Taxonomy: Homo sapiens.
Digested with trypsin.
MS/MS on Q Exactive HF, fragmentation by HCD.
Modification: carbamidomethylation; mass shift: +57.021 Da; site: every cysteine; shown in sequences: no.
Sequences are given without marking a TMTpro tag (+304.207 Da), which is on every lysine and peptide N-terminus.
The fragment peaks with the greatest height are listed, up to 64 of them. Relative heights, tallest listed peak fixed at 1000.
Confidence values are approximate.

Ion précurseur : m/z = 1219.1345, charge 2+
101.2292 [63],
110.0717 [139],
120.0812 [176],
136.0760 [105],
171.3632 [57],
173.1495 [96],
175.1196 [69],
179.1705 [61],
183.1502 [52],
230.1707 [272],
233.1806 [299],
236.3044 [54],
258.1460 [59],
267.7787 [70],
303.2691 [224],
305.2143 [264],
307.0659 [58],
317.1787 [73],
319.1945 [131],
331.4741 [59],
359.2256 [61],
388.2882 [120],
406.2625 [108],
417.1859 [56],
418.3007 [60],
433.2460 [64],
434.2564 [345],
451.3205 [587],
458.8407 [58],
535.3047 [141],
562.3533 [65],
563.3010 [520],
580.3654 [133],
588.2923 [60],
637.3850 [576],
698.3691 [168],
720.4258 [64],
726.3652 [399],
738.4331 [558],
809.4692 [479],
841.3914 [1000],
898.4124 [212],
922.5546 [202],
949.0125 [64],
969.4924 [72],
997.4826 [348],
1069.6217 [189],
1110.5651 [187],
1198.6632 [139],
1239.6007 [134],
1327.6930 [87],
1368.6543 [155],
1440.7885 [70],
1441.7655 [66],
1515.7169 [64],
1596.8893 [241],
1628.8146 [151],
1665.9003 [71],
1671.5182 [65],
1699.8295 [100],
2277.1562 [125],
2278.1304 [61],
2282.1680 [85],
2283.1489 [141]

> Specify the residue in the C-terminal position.
K, that is, lysine.

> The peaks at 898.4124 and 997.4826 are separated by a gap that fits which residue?
The difference is 99.0702, which corresponds to valine (V), residue mass 99.0684.

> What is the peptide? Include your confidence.
EEYN[+0.9840]GVIEEFLATGEK
ID confidence: 99%

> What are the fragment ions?
841.3914 [b4+], 451.3205 [y1+], 637.3850 [y3+], 738.4331 [y4+], 563.3010 [b2+], 809.4692 [y5+], 726.3652 [b3+], 997.4826 [b6+], 434.2564 [b1+], 305.2143 [intact tag], 1596.8893 [y12+], 898.4124 [b5+], 922.5546 [y6+], 1069.6217 [y7+], 1110.5651 [b7+], 120.0812 [imm. F], 698.3691 [a3+], 1368.6543 [b9+], 1628.8146 [b11+], 535.3047 [a2+], 1198.6632 [y8+], 1239.6007 [b8+], 580.3654 [y2+], 406.2625 [a1+], 136.0760 [imm. Y], 1699.8295 [b12+], 969.4924 [a6+], 1440.7885 [y10+], 562.3533 [y2-H2O+], 720.4258 [y4-H2O+], 1515.7169 [b10+], 433.2460 [internal-FLAT]